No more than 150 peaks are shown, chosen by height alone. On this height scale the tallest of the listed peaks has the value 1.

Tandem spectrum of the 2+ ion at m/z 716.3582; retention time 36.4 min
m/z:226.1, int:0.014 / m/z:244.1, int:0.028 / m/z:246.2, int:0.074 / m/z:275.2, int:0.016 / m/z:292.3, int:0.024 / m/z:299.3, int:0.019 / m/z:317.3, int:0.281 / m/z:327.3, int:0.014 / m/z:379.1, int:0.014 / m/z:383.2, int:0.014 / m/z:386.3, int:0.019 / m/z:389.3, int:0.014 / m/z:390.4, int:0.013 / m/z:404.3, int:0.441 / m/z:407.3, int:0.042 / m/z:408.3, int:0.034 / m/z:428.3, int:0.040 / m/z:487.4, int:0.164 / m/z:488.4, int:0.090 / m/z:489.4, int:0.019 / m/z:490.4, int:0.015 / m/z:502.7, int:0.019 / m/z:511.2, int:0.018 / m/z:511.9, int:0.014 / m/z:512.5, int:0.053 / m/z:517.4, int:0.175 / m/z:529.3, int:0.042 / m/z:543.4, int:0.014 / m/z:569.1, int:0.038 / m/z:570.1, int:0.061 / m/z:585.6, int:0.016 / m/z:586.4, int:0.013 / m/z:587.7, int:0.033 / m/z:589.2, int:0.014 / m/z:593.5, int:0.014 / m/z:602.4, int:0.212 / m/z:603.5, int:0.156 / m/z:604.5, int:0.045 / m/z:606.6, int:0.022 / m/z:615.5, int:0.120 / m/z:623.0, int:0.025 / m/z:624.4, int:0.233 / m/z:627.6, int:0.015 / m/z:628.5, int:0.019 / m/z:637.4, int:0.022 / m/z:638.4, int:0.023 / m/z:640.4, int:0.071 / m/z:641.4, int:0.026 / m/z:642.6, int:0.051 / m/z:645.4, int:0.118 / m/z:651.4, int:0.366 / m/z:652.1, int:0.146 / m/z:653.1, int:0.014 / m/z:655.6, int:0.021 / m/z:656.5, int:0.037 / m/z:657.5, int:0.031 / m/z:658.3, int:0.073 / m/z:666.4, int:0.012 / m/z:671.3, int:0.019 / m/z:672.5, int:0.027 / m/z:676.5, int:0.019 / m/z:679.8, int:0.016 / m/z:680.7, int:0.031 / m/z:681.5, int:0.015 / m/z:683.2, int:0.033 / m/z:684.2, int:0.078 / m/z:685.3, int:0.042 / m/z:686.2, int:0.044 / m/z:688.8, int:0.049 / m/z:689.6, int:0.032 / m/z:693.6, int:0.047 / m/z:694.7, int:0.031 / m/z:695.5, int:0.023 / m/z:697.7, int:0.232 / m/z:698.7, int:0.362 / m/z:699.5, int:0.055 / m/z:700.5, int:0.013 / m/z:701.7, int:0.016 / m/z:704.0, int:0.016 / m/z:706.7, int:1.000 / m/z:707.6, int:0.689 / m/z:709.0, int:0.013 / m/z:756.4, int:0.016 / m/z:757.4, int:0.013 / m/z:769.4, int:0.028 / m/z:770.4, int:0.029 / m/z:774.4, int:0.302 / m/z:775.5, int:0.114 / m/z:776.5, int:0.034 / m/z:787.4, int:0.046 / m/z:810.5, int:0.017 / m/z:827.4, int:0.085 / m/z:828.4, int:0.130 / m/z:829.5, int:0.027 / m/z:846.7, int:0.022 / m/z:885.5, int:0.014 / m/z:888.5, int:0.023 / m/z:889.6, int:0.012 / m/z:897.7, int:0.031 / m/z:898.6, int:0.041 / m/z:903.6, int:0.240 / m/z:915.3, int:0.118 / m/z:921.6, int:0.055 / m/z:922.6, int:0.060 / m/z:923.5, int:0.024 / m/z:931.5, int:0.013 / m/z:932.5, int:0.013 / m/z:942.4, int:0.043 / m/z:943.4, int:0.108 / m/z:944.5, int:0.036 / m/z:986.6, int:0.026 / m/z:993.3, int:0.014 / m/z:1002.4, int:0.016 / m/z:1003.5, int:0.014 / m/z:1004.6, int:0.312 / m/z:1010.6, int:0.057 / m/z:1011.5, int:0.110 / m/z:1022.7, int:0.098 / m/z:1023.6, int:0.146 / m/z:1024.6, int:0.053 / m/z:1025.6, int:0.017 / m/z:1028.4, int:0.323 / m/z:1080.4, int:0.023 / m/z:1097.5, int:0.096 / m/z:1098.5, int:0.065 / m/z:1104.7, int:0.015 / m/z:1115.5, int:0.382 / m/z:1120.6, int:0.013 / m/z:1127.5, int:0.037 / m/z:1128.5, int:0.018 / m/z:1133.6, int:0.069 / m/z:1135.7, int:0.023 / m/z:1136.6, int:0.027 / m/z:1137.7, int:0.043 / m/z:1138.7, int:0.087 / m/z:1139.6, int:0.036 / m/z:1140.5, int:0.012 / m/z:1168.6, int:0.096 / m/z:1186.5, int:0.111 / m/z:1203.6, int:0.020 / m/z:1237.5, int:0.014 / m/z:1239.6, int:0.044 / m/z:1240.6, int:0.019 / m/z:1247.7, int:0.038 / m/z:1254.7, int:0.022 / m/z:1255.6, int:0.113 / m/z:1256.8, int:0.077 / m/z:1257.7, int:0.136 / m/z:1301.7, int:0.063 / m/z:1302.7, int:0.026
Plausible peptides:
1) ALNETEEQLSAAR (99%)
Calculated mass: 1430.7001 Da
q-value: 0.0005
Precursor neutral mass: 1430.702 Da
Fragment annotation:
y4	404.3
b10	1115.5
b9	1028.4
y9	1004.6
y7	774.4
y3	317.3
y8	903.6
y11^2	624.4
y5	517.4
b12	1257.7
y11-18^2	615.5
y6	645.4
y7 isotope	775.5
b11	1186.5
b9-17	1011.5
b10-18	1097.5
b11-18	1168.6
y2	246.2
b6	658.3
b6-18	640.4
y10	1133.6
b9-18	1010.6
b7	787.4
b12-18	1239.6
b5	529.3
b4	428.3
y11	1247.7
b7-17	770.4
b7-18	769.4
y9-18	986.6

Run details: Sample origin: Bacteroides thetaiotaomicron. Sample details: strain: 3731. Digestion of the proteins employed trypsin. Instrument: LTQ Orbitrap Classic (fragmentation by CID). The fragment scans are low resolution (about ±0.5 m/z).